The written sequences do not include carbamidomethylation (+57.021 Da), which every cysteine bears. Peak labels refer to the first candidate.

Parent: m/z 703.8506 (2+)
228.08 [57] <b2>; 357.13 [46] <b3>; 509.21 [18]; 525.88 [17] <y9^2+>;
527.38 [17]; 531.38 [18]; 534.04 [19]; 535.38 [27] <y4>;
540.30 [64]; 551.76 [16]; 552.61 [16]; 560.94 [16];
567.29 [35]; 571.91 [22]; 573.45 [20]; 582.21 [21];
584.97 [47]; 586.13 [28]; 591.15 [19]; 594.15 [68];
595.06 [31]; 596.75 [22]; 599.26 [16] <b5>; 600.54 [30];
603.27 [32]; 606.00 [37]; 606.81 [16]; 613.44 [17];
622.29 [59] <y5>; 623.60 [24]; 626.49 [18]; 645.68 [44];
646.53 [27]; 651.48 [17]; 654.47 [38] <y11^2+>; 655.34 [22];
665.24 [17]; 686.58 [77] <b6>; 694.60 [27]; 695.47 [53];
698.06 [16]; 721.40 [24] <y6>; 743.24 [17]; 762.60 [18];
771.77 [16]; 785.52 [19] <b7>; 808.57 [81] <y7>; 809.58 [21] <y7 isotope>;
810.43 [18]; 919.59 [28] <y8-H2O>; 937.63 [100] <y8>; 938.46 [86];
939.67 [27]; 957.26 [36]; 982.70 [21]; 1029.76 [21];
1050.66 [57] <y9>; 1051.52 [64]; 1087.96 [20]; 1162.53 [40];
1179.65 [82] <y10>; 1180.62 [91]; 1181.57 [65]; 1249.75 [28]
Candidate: VQEIESVSTQMR
Reliability: firm, 99%
Close rivals: nothing close
Mods: none
Formula: C57H99N17O22S
Theoretical neutral mass: 1405.6871 Da
Precursor mass error: -0.3 ppm
Intensity explained: 34%
From protein: Transmembrane protein 209 (TMEM209, Q96SK2)
Residues: 352-363
Protein's organism: Homo sapiens
Neutral mass: 1405.687 Da
Termini: one end was not made by the enzyme

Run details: Sample species: Homo sapiens. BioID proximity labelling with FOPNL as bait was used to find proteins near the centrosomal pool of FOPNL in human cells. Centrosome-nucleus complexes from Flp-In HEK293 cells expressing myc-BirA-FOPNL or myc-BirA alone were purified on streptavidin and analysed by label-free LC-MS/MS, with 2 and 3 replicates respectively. Experimental condition: strain: HEK293 Flp-In T-REx; material: centrosome-nucleus complexes; extract: streptavidin pull-down (BioID). Proteins were proteolysed with trypsin. Spectra were acquired by CID fragmentation; the instrument was Orbitrap Fusion. Fragment masses are of low resolution, good to about 0.5 m/z.